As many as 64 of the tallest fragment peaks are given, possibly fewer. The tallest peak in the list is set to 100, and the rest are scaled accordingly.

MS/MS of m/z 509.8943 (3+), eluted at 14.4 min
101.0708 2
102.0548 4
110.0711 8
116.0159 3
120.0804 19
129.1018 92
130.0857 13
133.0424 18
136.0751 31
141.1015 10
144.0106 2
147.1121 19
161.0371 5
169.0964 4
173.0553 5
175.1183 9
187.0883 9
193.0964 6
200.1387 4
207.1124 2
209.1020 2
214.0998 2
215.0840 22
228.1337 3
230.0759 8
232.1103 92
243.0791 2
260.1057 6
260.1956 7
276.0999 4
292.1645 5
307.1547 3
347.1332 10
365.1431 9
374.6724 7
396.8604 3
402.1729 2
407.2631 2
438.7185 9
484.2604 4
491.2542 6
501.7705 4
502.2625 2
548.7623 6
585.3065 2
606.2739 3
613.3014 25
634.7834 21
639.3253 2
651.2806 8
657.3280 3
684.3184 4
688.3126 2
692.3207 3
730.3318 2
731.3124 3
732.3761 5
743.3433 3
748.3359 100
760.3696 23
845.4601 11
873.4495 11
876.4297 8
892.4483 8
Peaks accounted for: 133.0424 -> a1; 136.0751 -> Y immonium; 173.0553 -> int(GD); 175.1183 -> y1; 230.0759 -> int(GDG); 232.1103 -> a2; 260.1057 -> b2; 292.1645 -> int(YK); 374.6724 -> y7++; 438.7185 -> y8++; 491.2542 -> y5; 548.7623 -> y10++; 606.2739 -> y11++; 634.7834 -> y12++; 651.2806 -> y6; 684.3184 -> y13++; 730.3318 -> y7-H2O; 731.3124 -> y7-NH3; 748.3359 -> y7; 876.4297 -> y8
Ranking:
* C(+57.02)VGDGYKPC(+57.02)GSTAR (confident, 99%)
Mods: carbamidomethylation on C1 and carbamidomethylation on C9
Elemental formula: C61H98N20O22S2
Explained intensity: 48%
Cleavages seen: 9 of 13
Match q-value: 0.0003
Protein: Uncharacterized protein LOC116288607 (LOC116288607, A0A6P8HF99)

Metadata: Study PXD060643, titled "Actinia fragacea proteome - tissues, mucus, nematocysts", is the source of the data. Sample organism: Actinia fragacea. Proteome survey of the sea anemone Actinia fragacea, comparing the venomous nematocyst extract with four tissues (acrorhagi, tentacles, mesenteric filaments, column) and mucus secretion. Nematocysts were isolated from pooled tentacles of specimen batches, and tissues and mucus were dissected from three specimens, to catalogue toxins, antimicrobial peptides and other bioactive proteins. Digestion was done with trypsin. The instrument used was Q Exactive HF.